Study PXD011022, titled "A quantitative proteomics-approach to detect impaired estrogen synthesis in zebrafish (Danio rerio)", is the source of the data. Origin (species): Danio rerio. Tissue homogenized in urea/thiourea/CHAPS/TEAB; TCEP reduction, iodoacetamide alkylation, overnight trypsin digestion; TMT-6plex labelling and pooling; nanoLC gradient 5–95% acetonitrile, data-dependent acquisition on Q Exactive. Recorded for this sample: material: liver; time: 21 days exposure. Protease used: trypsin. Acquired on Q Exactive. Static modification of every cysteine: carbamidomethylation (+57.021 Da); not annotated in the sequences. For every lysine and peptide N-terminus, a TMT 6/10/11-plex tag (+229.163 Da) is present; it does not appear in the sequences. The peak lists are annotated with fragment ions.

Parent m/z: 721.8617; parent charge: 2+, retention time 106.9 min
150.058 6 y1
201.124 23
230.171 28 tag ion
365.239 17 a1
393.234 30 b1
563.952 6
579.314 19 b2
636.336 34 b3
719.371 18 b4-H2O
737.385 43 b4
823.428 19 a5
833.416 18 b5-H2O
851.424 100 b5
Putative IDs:
- YWGTNITDLM, probability 0.99
PTMs: only the fixed ones
Chemical formula: C63[13C]4H100N13[15N]O19S
Share of listed intensity explained: 92%
Source protein: chymotrypsin (ctrb.1, Q7SX97)
Residues: 189-198
Taxon: Danio rerio
Measured neutral mass: 1441.709 Da
Specificity: one end was not made by the enzyme